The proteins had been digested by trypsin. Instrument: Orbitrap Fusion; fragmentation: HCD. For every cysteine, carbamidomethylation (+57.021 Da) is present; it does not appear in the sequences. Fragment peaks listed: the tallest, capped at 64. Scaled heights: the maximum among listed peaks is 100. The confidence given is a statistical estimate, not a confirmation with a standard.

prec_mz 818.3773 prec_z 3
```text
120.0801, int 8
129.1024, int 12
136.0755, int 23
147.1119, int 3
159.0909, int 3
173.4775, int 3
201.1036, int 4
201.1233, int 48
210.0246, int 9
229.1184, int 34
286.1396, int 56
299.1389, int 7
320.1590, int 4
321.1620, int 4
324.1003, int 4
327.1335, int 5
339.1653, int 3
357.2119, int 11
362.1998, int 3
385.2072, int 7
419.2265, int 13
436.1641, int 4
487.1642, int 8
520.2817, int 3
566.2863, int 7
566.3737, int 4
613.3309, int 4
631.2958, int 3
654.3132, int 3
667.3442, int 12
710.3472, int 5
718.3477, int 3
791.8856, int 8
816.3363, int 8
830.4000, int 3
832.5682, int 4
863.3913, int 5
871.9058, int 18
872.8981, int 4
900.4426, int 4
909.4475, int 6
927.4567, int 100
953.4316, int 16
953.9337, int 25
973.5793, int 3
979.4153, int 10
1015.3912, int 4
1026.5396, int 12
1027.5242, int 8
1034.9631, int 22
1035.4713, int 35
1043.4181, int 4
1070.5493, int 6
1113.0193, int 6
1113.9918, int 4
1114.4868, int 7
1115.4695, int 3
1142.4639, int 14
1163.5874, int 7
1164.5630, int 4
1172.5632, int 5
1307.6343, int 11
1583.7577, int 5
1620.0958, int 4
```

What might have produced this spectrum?
DLGVYYCFQGSHVPYTFGGGTK [99%]

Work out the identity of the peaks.
y1+ (147.11) | y4+ (362.20) | y5+ (419.23) | y6+ (566.29) | y7+ (667.34) | y8+ (830.40) | y9+ (927.46) | y10+ (1026.54) | y11+ (1163.59) | y13+ (1307.63) | y13++ (654.31) | y14++ (718.35) | y15++ (791.89) | y16++ (871.91) | y17++ (953.43) | y18++ (1034.96) | y20++ (1113.02) | b2+ (229.12) | b3+ (286.14) | b4+ (385.21) | y1-H2O+ (129.10) | y9-H2O+ (909.45) | y16-NH3++ (863.39) | a2+ (201.12) | a4+ (357.21) | int. YY-CO (299.14) | int. GVY (320.16) | int. YC (324.10) | int. YY (327.13) | int. CFQ (436.16) | int. YYC (487.16) | immonium F (120.08) | immonium Y (136.08) | y17++ iso1 (953.93) | y18++ iso1 (1035.47)